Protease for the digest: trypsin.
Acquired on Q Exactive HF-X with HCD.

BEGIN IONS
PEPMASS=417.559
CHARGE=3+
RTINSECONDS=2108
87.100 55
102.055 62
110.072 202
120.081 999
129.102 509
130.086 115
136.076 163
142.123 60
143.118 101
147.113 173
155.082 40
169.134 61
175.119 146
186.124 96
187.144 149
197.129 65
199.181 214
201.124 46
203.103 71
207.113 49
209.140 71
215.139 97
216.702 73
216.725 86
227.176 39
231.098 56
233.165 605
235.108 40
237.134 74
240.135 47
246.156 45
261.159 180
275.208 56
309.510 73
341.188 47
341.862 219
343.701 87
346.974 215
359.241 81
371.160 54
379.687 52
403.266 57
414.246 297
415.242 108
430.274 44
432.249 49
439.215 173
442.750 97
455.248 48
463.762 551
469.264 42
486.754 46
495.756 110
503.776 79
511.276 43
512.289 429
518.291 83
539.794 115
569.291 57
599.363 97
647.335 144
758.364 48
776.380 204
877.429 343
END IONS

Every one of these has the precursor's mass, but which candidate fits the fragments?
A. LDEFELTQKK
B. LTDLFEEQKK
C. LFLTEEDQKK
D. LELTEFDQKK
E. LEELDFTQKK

Candidate C. Matched fragment ions of the b and y series: 4 for A, 5 for B, 11 for C, 5 for D and 4 for E.

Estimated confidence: very high
Interpreted peaks:
ion	m/z
y1	147.113
y2	275.208
y3	403.266
y4	518.291
y5	647.335
y6	776.380
y7	877.429
y7++	439.215
y8++	495.756
y9++	569.291
b2	261.159
y1-H2O	129.102
y1-NH3	130.086
y6-H2O	758.364
y6-H2O++	379.687
y8-H2O++	486.754
a2	233.165
immonium E	102.055
immonium F	120.081